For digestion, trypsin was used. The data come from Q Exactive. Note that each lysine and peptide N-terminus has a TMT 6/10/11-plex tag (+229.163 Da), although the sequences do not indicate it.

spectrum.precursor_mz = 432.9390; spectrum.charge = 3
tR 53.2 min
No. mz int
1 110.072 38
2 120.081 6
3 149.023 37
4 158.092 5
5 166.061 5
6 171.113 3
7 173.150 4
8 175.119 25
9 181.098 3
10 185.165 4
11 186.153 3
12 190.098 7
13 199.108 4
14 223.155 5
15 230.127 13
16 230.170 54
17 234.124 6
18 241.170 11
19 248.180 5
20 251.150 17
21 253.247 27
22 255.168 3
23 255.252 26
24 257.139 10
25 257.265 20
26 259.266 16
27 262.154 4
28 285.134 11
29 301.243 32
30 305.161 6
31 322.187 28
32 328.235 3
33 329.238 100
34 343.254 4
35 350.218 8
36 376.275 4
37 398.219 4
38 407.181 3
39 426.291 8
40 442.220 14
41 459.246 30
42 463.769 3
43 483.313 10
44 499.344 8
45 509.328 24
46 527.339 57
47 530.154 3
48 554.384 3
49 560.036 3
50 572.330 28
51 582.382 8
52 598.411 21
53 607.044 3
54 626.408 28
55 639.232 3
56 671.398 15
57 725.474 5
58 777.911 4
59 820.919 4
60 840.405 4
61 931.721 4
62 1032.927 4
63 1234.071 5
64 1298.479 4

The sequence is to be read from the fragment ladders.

Given a precursor m/z of 432.9390 and a charge of 3+, the neutral mass equals 1295.795 Da.

y series (read from the C-terminus; start 19.018, water plus a proton):
y1 175.119: +156.101 = R
y2 322.187: +147.068 = F
y3 459.246: +137.059 = H
y4 572.330: +113.084 = L/I
y5 671.398: +99.068 = V
End of the y ladder to MH+: 625.40 = an unresolved gap

Here is the b series, read from the N-terminus and starting from a proton (1.007):
b1 329.238: +328.231 = V with the terminal +229.16
b2 426.291: +97.053 = P
b3 527.339: +101.048 = T
b4 626.408: +99.069 = V
b5 725.474: +99.066 = V

The peptide VPTVVLHFR is the match, with a theoretical mass of 1295.792 Da. The ladders do not distinguish L from I.

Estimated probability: 99%
Peak annotations: 110.072 -> imm(H), 120.081 -> imm(F), 158.092 -> y1-NH3, 171.113 -> int. PT-CO, 175.119 -> y1, 181.098 -> int. PT-H2O, 199.108 -> int. PT, 223.155 -> int. LH-CO, 230.127 -> y3^2, 230.170 -> cleaved tag, 251.150 -> int. LH, 257.139 -> int. HF-CO, 285.134 -> int. HF, 301.243 -> a1, 305.161 -> y2-NH3, 322.187 -> y2, 329.238 -> b1, 350.218 -> int. VLH, 398.219 -> int. LHF, 426.291 -> b2, 442.220 -> y3-NH3, 459.246 -> y3, 499.344 -> a3, 509.328 -> b3-H2O, 527.339 -> b3, 572.330 -> y4, 598.411 -> a4, 626.408 -> b4, 671.398 -> y5, 725.474 -> b5